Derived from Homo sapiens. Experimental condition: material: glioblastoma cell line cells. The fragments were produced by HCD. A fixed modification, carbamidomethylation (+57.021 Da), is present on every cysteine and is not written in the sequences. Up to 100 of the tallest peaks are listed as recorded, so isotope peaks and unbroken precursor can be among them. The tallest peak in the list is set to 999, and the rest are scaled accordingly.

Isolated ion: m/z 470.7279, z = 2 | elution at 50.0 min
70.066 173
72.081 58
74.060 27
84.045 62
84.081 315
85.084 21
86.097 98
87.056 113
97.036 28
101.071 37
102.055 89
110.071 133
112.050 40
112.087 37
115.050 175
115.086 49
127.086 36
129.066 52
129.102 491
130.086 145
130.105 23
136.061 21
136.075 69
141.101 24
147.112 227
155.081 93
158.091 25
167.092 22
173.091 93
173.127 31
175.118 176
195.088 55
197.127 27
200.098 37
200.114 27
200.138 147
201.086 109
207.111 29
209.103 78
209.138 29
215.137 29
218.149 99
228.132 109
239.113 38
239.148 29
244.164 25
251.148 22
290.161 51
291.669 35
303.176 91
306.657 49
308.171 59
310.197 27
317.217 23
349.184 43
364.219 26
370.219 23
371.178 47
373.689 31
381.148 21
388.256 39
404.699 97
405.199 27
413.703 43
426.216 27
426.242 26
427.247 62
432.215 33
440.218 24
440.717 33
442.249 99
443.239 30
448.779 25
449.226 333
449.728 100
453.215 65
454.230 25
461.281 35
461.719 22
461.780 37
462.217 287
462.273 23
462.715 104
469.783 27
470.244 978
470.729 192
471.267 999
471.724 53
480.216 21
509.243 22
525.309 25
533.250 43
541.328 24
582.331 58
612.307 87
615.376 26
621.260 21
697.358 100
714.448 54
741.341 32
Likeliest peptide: (carb)-AEDGHAVAK (confidence 99%)
Precursor error: +0.3 ppm; Share of listed intensity explained: 35%; Backbone bonds with an ion: 8 of 8; Species: Homo sapiens; Measured neutral mass: 939.441 Da
Assigned peaks:
147.112	y1
218.149	y2
317.217	y3
388.256	y4
525.309	y5
582.331	y6
291.669	y6²⁺
697.358	y7
349.184	y7²⁺
413.703	y8²⁺
115.050	b1
129.102	y1-H2O
130.086	y1-NH3
200.138	y2-H2O
404.699	y8-H2O²⁺
87.056	a1
461.719	parent-H2O²⁺
462.217	parent-NH3²⁺
308.171	internal HAV
381.148	internal DGHA
72.081	imm(V)
84.045	imm(E-H2O)
84.081	imm(K-NH3)
102.055	imm(E)
110.071	imm(H)
85.084	imm(K-NH3) iso1
130.105	y1-H2O iso1
405.199	y8-H2O²⁺ iso1
462.715	parent-NH3²⁺ iso1